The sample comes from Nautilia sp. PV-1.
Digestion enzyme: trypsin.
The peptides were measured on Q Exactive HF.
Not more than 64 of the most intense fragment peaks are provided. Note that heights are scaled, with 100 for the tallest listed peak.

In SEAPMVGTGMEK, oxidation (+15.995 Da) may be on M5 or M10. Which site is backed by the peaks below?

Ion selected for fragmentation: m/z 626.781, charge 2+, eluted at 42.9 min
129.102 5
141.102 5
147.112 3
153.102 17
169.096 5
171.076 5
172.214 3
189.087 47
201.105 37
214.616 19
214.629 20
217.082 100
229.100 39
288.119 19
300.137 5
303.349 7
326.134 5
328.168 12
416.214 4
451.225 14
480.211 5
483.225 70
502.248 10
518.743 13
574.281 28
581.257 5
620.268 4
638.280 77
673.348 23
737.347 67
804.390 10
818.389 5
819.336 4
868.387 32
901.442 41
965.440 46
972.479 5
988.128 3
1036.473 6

So it is M10: SEAPMVGTGM(+15.99)EK. Localization to M10 is in line with y(4) at 480.211, y(6) at 638.280 and y(7) at 737.347; localization to M5 is not.

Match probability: 0.99
Annotation: y(1) (147.11) | y(4) (480.21) | y(5) (581.26) | y(6) (638.28) | y(7) (737.35) | y(8) (868.39) | y(9) (965.44) | y(9)^2 (483.23) | y(10) (1036.47) | y(10)^2 (518.74) | b(2) (217.08) | b(3) (288.12) | y(1)-H2O (129.10) | y(4)-CH4SO (416.21) | y(6)-CH4SO (574.28) | y(6)-H2O (620.27) | y(7)-CH4SO (673.35) | y(8)-CH4SO (804.39) | y(9)-CH4SO (901.44) | y(9)-CH4SO^2 (451.23) | y(10)-CH4SO (972.48) | a(2) (189.09) | int AP-CO (141.10) | int AP (169.10) | int PM-CO (201.11) | int PM (229.10) | int APM (300.14) | int PMV (328.17)